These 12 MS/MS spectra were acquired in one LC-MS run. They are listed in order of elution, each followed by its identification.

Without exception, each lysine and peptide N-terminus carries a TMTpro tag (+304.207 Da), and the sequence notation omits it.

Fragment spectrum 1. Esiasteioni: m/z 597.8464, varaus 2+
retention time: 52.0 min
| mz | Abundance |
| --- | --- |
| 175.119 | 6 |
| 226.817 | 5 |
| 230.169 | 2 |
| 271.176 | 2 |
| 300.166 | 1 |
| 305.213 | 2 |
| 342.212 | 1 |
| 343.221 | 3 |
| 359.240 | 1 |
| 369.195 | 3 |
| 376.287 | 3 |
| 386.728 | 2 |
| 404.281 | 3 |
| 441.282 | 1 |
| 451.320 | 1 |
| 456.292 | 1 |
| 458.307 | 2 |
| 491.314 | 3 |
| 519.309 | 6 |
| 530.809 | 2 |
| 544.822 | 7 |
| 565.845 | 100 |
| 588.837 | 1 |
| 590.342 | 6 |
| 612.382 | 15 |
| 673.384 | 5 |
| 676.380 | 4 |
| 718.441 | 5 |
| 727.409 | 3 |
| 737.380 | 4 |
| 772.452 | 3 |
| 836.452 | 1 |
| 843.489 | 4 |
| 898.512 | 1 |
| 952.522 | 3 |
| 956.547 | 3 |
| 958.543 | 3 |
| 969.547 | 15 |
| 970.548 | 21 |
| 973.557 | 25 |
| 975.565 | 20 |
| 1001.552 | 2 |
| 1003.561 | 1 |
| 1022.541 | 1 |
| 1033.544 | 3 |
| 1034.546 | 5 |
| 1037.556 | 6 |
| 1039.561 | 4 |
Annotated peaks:
565.845 prec-CH4SO²⁺
612.382 y6-CH4SO
175.119 y1
519.309 b2
590.342 b3
673.384 b4-CH4SO
737.380 b4
843.489 b6-CH4SO
676.380 y6
404.281 b1
491.314 a2
727.409 y7-CH4SO
376.287 a1
772.452 b5-CH4SO
271.176 y2-NH3
305.213 cleaved tag
458.307 y4
588.837 prec-H2O²⁺
342.212 y3-NH3
359.240 y3
836.452 b5
441.282 y4-NH3
Sequences that fit:
1. VDAM[Oxidation]VALR - fairly high, 90%
Elemental formula: C45[13C]7H92N12[15N]2O15S
Calculated mass: 1193.6763 Da
Share of listed intensity explained: 55%
Backbone bonds with an ion: 6 of 7

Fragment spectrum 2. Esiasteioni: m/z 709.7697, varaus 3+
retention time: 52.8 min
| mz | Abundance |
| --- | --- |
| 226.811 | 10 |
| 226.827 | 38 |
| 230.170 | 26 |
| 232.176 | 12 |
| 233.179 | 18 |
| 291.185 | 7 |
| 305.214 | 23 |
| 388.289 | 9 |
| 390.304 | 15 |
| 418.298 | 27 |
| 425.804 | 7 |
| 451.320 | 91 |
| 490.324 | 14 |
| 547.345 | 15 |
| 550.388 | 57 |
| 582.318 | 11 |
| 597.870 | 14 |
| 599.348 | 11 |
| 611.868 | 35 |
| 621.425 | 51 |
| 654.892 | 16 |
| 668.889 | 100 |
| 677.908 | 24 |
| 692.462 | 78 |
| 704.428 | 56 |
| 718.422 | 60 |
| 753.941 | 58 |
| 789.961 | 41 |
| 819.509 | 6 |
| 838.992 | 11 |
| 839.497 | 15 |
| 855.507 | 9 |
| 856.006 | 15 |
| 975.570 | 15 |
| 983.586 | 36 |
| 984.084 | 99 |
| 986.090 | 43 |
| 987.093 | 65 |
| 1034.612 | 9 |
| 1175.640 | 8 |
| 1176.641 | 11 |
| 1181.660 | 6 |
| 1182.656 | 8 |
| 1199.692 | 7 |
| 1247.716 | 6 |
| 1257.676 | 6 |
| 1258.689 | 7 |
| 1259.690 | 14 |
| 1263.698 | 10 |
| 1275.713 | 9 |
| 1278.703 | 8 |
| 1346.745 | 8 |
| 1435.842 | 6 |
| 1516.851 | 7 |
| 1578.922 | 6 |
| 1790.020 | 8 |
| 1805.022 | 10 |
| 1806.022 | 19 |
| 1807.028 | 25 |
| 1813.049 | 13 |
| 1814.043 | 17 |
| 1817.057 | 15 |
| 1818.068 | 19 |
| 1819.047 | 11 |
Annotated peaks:
668.889 b6²⁺
451.320 y1
692.462 y4
718.422 b7²⁺
753.941 b8²⁺
550.388 y2
621.425 y3
611.868 b5²⁺
418.298 b1
305.214 cleaved tag
390.304 a1
839.497 b10²⁺ isotope
856.006 y10²⁺ isotope
547.345 b4²⁺
1259.690 y9-H2O
490.324 b3²⁺
838.992 b10²⁺
855.507 y10²⁺
1034.612 y7
425.804 b2²⁺
1435.842 b7
Sequences that fit:
1. IKENENVAAVK - high, 99%
Elemental formula: C76[13C]21H166N18[15N]6O27
Calculated mass: 2126.2881 Da
Share of listed intensity explained: 47%
Backbone bonds with an ion: 10 of 10

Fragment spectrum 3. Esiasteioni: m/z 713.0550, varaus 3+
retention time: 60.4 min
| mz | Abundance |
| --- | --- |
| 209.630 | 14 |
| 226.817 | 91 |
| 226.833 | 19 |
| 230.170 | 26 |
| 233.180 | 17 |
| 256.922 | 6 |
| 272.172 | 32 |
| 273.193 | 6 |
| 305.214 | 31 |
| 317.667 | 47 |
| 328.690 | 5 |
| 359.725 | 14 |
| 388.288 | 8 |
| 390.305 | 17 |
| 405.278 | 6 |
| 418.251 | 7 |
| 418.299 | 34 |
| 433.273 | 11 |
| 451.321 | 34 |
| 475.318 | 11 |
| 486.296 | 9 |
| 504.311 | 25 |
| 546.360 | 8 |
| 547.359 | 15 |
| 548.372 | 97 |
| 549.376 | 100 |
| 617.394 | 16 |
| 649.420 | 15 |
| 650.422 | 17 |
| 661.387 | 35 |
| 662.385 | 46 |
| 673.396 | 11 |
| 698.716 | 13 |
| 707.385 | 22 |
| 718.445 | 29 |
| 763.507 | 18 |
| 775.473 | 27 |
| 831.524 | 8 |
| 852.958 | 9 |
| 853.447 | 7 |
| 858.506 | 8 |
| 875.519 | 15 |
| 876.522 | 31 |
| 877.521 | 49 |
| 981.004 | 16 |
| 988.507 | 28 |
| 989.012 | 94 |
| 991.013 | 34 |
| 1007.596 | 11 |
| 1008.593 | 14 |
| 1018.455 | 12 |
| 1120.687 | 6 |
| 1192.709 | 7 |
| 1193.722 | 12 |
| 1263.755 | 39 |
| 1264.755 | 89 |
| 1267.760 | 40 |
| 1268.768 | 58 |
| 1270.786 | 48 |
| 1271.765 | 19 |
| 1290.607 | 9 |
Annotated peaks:
317.667 y5²⁺
305.214 cleaved tag
718.445 b4
504.311 b2
707.385 prec-NH3³⁺
617.394 b3
209.630 y3²⁺
1018.455 y9-NH3
433.273 b1
486.296 b2-H2O
852.958 y16²⁺
831.524 b5
418.251 y3
405.278 a1
Sequences that fit:
1. QALTLTGLTANDSESRR - fairly high, 90%
Elemental formula: C82[13C]7H154N26[15N]2O32
Calculated mass: 2136.1459 Da
Share of listed intensity explained: 15%
Backbone bonds with an ion: 7 of 16
Probable second peptide in the scan: LGADITPK (2+, m/z 711.94): y1 451.321, b2 475.318, b3 546.360, y2 548.372, y3 649.420, b4 661.387, b6 875.519

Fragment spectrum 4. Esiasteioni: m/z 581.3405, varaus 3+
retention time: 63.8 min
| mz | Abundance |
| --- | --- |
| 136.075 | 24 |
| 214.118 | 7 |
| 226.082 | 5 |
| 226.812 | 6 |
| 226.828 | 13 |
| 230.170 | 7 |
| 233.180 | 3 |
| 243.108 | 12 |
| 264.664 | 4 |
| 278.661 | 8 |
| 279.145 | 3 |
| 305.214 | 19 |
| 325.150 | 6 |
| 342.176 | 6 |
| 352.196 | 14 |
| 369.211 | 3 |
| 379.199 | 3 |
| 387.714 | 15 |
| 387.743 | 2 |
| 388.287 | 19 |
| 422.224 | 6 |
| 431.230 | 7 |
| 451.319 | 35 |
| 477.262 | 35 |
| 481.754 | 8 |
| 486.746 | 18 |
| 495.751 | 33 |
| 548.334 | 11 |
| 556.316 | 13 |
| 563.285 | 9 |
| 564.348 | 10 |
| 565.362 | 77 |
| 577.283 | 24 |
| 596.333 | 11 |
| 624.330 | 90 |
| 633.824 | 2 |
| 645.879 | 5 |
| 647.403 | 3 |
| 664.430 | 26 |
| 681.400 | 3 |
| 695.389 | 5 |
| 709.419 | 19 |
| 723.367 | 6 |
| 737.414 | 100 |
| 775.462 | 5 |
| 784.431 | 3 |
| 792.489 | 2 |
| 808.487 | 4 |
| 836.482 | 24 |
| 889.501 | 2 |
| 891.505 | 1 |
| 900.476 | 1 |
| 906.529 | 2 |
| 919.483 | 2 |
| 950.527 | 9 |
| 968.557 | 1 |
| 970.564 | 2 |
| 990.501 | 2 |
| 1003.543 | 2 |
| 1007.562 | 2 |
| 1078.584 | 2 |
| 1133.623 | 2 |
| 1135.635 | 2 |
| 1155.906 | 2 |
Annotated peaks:
737.414 b4
624.330 b3
565.362 y2
477.262 b2
451.319 y1
664.430 y3
836.482 b5
709.419 a4
305.214 cleaved tag
243.108 int. NQ
596.333 a3
548.334 y2-NH3
950.527 b6
214.118 int. VN
342.176 int. VNQ
775.462 y4-NH3
808.487 a5
647.403 y3-NH3
792.489 y4
906.529 y5
889.501 y5-NH3
1078.584 b7
Sequences that fit:
1. GDFIVNQVNK - high, 99%
Elemental formula: C66[13C]14H130N16[15N]4O22
Calculated mass: 1741.0020 Da
Share of listed intensity explained: 62%
Backbone bonds with an ion: 8 of 9

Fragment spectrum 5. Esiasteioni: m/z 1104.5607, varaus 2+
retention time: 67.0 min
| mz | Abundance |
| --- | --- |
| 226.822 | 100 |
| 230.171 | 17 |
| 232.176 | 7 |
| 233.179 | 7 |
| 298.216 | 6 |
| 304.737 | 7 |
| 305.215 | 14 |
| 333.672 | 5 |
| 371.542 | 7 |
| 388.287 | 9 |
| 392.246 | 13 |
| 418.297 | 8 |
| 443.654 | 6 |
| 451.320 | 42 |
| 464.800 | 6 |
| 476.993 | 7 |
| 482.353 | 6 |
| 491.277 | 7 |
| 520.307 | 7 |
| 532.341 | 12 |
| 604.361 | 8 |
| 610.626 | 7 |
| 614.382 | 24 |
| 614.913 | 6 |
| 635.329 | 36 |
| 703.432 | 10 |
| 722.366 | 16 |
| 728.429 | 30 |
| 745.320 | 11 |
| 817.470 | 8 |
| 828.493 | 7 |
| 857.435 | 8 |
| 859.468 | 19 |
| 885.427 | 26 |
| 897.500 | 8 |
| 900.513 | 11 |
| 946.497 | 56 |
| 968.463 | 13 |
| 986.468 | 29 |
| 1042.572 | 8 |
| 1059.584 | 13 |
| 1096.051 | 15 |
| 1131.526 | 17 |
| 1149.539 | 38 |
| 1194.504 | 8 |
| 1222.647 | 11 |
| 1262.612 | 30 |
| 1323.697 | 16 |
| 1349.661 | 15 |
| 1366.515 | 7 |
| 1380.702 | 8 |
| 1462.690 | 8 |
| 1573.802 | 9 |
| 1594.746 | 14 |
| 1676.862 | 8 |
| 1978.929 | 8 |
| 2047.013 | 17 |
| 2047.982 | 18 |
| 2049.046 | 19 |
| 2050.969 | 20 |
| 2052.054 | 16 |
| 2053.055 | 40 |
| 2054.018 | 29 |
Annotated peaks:
946.497 y5
451.320 y1
1149.539 b7
635.329 b3
728.429 y3
1262.612 b8
986.468 b6
885.427 b5
614.382 y2
859.468 y4
1131.526 b7-H2O
1323.697 y8
722.366 b4
1349.661 b9
1096.051 prec-NH3²⁺
305.215 cleaved tag
1594.746 b11
392.246 b1
1059.584 y6
968.463 b6-H2O
1222.647 y7
1573.802 y10
1462.690 b10-H2O
857.435 a5
1042.572 y6-NH3
520.307 b2
Sequences that fit:
1. SQDSYTYISMNYK - high, 99%
Elemental formula: C86[13C]14H152N18[15N]4O31S
Calculated mass: 2207.1066 Da
Share of listed intensity explained: 52%
Backbone bonds with an ion: 12 of 12

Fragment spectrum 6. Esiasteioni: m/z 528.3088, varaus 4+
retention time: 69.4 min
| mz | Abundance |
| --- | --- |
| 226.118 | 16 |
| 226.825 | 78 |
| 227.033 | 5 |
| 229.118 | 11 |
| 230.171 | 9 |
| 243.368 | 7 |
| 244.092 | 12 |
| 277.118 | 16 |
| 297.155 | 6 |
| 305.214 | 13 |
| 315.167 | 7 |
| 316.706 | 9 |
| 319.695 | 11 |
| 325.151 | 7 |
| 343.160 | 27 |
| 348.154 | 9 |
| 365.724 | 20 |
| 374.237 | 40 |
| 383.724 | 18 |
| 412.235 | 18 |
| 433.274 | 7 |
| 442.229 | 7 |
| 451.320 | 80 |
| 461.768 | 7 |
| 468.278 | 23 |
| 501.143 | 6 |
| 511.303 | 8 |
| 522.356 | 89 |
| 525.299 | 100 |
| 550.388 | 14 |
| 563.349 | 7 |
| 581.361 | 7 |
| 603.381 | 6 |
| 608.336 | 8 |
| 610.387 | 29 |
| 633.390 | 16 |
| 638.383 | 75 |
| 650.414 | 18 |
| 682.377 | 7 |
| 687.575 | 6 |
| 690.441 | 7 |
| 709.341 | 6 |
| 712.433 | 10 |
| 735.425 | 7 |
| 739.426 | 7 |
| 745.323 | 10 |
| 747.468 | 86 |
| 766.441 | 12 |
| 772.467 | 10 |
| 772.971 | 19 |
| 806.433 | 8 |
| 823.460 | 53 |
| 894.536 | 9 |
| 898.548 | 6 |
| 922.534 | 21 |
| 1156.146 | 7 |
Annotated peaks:
525.299 b2
522.356 y2
747.468 y4
451.320 y1
638.383 b3
823.460 b5
374.237 y4²⁺
610.387 a3
343.160 int. VEN
468.278 b1
922.534 b6
365.724 y4-NH3²⁺
650.414 y3
226.118 int. PQ
633.390 y3-NH3
305.214 cleaved tag
244.092 int. EN
766.441 b4
229.118 int. VE
894.536 a6
806.433 b5-NH3
442.229 int. VVEN
325.151 int. VEN-H2O
297.155 int. PQA
Sequences that fit:
1. YGIQGVVENVPQAK - high, 99%
Elemental formula: C83[13C]14H158N20[15N]4O27
Calculated mass: 2109.2079 Da
Share of listed intensity explained: 68%
Backbone bonds with an ion: 10 of 13

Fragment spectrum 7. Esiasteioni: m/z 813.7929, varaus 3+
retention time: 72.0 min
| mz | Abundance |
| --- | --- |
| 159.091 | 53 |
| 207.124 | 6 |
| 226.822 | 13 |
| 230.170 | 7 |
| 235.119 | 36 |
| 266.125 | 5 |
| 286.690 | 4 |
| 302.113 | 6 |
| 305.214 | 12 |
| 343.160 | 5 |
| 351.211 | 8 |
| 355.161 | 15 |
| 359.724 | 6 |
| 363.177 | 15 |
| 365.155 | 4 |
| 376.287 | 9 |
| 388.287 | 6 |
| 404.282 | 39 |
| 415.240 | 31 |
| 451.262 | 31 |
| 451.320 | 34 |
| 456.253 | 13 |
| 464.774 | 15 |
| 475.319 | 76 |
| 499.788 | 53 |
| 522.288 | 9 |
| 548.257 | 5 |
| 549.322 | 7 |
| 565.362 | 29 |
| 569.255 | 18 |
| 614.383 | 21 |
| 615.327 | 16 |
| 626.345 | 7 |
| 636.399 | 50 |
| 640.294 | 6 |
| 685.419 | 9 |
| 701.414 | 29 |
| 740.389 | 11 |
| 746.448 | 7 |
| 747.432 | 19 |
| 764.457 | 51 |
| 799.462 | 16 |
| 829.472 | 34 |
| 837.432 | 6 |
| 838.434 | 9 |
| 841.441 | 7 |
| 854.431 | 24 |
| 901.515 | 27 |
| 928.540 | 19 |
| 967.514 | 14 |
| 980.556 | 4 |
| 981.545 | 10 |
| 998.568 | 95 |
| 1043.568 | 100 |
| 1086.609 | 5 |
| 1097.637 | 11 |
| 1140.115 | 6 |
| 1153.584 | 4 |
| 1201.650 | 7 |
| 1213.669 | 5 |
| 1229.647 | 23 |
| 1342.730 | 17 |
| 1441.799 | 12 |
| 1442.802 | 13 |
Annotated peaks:
1043.568 b7
998.568 y6
475.319 b2
499.788 y6²⁺
159.091 imm W
764.457 y4
636.399 y3
404.282 b1
235.119 int. PH
451.320 y1
829.472 b5
451.262 y5²⁺
701.414 b4
565.362 y2
901.515 y5
1229.647 b8
928.540 b6
747.432 y4-NH3
569.255 int. PEQVD
1342.730 b9
355.161 int. PEQ
363.177 int. PHQ
1442.802 b10 isotope
1441.799 b10
305.214 cleaved tag
1097.637 y7
981.545 y6-NH3
376.287 a1
1201.650 a8
746.448 y4-H2O
549.322 y7²⁺
207.124 int. PH-CO
302.113 int. DW
343.160 int. QVD
266.125 int. HQ
548.257 int. PHQAN
Sequences that fit:
1. VAPEQVDWIVPHQANK - high, 99%
Elemental formula: C99[13C]14H177N25[15N]4O30
Calculated mass: 2438.3567 Da
Share of listed intensity explained: 77%
Backbone bonds with an ion: 14 of 15

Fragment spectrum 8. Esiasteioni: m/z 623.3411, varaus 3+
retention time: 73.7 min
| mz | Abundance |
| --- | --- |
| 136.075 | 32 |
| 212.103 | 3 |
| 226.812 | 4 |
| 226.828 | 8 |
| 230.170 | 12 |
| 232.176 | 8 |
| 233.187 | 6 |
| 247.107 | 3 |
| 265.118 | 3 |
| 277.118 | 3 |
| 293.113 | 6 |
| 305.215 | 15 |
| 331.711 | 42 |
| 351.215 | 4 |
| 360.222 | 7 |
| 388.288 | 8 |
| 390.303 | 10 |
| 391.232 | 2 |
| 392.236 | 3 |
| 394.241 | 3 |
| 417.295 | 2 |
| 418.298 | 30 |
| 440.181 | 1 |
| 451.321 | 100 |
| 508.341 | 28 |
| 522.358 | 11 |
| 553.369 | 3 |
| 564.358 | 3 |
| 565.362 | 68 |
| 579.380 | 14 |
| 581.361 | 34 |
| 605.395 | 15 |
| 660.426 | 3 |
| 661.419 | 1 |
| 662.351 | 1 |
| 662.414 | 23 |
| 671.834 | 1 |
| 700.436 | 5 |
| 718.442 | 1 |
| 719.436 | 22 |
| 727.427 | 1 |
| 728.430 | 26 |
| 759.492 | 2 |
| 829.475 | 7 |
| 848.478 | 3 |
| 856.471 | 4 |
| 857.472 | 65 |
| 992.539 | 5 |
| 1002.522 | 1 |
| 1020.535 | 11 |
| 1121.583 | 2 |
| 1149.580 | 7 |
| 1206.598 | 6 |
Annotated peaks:
451.321 y1
565.362 y3
857.472 b4
331.711 y4²⁺
581.361 b2
136.075 imm Y
418.298 b1
508.341 y2
728.430 b3
662.414 y4
719.436 y5
305.215 cleaved tag
1020.535 b5
390.303 a1
360.222 y5²⁺
1149.580 b6
829.475 a4
293.113 int. EY
1206.598 b7
700.436 a3
992.539 a5
212.103 int. GPG
265.118 int. EY-CO
848.478 y6
553.369 a2
277.118 int. FE
1121.583 a6
440.181 int. YFE
1002.522 b5-H2O
Sequences that fit:
1. IYFEYEGPGGK - high, 99%
Elemental formula: C76[13C]14H132N14[15N]4O24
Calculated mass: 1867.0013 Da
Share of listed intensity explained: 83%
Backbone bonds with an ion: 10 of 10

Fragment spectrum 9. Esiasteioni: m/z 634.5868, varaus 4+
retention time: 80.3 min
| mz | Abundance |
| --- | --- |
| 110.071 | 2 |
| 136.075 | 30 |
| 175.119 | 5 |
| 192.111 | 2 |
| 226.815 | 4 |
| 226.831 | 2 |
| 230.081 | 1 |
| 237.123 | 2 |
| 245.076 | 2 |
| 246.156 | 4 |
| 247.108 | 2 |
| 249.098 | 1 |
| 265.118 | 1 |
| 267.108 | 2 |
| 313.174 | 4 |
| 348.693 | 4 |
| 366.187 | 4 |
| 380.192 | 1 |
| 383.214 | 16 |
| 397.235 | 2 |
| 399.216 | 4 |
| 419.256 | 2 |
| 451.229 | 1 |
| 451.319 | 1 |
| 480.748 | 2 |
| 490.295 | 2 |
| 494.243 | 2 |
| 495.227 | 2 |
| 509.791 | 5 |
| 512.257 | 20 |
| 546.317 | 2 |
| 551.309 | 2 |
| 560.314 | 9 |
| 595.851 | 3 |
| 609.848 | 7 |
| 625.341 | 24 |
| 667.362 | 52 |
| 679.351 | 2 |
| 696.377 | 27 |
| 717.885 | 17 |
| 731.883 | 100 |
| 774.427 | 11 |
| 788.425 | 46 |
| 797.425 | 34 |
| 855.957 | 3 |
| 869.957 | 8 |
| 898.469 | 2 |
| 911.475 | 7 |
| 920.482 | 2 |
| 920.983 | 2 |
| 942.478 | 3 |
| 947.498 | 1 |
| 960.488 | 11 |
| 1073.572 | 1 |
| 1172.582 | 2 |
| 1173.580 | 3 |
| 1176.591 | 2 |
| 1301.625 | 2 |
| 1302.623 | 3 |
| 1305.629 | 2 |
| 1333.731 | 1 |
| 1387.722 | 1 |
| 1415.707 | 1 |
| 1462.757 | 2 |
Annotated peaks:
731.883 b10²⁺
667.362 b9²⁺
788.425 b11²⁺
797.425 y7
136.075 imm Y
696.377 y6
625.341 y5
512.257 y4
383.214 y3
960.488 y8
560.314 b7²⁺
869.957 b12²⁺
911.475 b13-H2O²⁺
609.848 b8²⁺
175.119 y1
509.791 b6²⁺
366.187 y3-NH3
399.216 y7²⁺
313.174 y5²⁺
348.693 y6²⁺
246.156 y2
942.478 y8-H2O
1462.757 b10
551.309 b7-H2O²⁺
920.983 b13²⁺ isotope
247.108 int. YT-H2O
679.351 y6-NH3
490.295 b2
397.235 b4²⁺
110.071 imm H
192.111 y3²⁺
494.243 y4-H2O
237.123 int. YT-CO
245.076 int. DE
920.482 b13²⁺
267.108 int. EH
480.748 y8²⁺
495.227 y4-NH3
419.256 b1
249.098 int. EH-H2O
265.118 int. YT
380.192 int. LEH
1073.572 y9
451.229 int. ALEH
Sequences that fit:
1. NAFRPQTVDELYTALEHAR - high, 99%
Elemental formula: C106[13C]7H176N30[15N]2O34
Calculated mass: 2534.3202 Da
Share of listed intensity explained: 88%
Backbone bonds with an ion: 16 of 18

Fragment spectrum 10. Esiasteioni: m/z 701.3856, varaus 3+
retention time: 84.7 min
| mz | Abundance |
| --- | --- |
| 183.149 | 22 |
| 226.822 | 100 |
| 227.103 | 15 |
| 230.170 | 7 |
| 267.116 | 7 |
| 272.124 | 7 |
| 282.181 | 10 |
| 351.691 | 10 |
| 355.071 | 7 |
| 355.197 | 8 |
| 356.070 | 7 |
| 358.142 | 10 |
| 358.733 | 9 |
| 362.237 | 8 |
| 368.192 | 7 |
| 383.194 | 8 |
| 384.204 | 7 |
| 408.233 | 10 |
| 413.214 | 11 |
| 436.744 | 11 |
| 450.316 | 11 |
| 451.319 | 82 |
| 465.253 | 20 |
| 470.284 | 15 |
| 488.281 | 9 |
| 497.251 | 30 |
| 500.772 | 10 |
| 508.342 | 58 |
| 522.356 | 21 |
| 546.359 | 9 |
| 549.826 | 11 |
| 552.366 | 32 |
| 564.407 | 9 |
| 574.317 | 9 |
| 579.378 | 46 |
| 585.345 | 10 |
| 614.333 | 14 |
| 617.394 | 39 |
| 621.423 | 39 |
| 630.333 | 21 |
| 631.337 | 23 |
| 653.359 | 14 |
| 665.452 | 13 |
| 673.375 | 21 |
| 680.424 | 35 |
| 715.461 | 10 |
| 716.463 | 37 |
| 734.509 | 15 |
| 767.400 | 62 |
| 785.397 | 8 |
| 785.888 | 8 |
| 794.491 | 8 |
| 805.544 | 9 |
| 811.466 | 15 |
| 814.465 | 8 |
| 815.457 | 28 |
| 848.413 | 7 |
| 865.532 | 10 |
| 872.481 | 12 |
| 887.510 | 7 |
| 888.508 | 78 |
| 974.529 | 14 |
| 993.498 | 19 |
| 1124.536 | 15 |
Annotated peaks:
451.319 y1
767.400 b4
552.366 y2
993.498 b6
1124.536 b7
653.359 b3
665.452 y3
358.142 int. PEM
865.532 y5
488.281 b2-H2O
794.491 y4
Sequences that fit:
1. NSFNPEMIAELTK - high, 99%
Elemental formula: C81[13C]14H154N18[15N]4O28S
Calculated mass: 2101.1375 Da
Share of listed intensity explained: 22%
Backbone bonds with an ion: 9 of 12

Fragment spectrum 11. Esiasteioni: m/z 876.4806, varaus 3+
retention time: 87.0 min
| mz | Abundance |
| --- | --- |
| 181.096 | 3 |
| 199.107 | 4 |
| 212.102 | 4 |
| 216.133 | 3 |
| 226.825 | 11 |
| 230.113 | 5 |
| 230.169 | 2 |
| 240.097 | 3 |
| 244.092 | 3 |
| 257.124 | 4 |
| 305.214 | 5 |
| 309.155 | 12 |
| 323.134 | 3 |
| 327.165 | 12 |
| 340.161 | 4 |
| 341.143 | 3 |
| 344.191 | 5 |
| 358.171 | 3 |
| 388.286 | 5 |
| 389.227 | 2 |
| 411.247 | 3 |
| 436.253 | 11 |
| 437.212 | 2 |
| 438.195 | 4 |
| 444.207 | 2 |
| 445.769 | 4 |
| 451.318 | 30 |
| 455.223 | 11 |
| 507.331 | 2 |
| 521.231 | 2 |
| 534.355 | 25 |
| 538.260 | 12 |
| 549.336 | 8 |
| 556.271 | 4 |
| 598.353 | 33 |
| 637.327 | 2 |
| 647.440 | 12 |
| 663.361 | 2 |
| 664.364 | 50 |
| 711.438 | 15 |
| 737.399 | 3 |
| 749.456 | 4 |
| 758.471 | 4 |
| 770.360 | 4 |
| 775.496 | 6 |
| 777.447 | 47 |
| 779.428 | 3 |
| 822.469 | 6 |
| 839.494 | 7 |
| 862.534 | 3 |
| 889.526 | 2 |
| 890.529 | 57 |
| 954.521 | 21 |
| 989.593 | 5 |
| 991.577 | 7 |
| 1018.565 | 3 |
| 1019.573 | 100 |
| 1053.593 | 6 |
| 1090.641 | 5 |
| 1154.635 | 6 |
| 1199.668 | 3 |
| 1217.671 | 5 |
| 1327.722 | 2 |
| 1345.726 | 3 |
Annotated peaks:
1019.573 b6
890.529 b5
664.364 b3
777.447 b4
598.353 y2
451.318 y1
534.355 y2-CH4SO
954.521 y5
711.438 y3
647.440 y3-CH4SO
327.165 int. PTQ
309.155 int. PTQ-H2O
436.253 b1
455.223 int. PTQQ
549.336 b2
991.577 a6
839.494 y4
822.469 y4-NH3
1053.593 y6
775.496 y4-CH4SO
1154.635 y7
1217.671 b8
1090.641 y7-CH4SO
989.593 y6-CH4SO
305.214 cleaved tag
230.113 int. TQ
556.271 int. PTQQT
257.124 int. QQ
199.107 int. PT
749.456 a4
340.161 int. TQQ-H2O
212.102 int. TQ-H2O
1345.726 b9
244.092 int. DQ
181.096 int. PT-H2O
358.171 int. TQQ
1199.668 b8-H2O
862.534 a5
1327.722 b9-H2O
444.207 int. QTVD
Sequences that fit:
1. MLDILEPTQQTVDQLM[Oxidation]K - high, 99%
Elemental formula: C102[13C]14H197N23[15N]4O36S2
Calculated mass: 2626.4207 Da
Share of listed intensity explained: 86%
Backbone bonds with an ion: 15 of 16

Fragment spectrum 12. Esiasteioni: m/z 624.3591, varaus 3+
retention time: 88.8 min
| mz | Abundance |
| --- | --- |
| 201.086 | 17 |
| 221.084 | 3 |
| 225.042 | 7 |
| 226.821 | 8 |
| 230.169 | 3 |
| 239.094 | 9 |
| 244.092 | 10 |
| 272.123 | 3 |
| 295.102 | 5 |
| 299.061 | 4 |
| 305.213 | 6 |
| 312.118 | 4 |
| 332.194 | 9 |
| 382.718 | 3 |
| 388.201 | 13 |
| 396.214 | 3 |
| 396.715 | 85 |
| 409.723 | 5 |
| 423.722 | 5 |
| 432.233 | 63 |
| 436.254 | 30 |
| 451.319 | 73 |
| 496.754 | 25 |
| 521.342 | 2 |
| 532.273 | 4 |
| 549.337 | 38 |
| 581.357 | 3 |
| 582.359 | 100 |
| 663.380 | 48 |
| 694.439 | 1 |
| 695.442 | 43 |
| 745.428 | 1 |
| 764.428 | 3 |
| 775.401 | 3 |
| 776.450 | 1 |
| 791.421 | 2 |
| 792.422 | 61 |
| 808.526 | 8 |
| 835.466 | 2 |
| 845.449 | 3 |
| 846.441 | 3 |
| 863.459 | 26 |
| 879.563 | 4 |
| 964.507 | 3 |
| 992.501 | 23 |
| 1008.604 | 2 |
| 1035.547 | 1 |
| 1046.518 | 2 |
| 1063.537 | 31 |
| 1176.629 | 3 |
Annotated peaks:
582.359 y2
451.319 y1
792.422 b4
663.380 b3
695.442 y3
549.337 b2
1063.537 b7
436.254 b1
863.459 b5
992.501 b6
201.086 int. EA
244.092 int. NE
808.526 y4
305.213 cleaved tag
879.563 y5
1176.629 b8
272.123 int. AEA
764.428 a4
964.507 a6
775.401 b4-NH3
845.449 b5-H2O
521.342 a2
835.466 a5
1008.604 y6
1046.518 b7-NH3
1035.547 a7
Sequences that fit:
1. MINEAEALLMK - high, 99%
Elemental formula: C70[13C]14H145N15[15N]4O23S2
Calculated mass: 1870.0553 Da
Share of listed intensity explained: 67%
Backbone bonds with an ion: 10 of 10

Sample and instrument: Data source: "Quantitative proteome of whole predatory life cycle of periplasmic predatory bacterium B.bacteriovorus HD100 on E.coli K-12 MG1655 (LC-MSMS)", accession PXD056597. Sample: Bdellovibrio bacteriovorus HD100. Sample details: strain: HD100 and K-12 MG1655; material: cell pellet; genotype: wild type; medium: Ca/HEPES buffer. The digesting enzyme was trypsin. Source instrument: Orbitrap Fusion Lumos.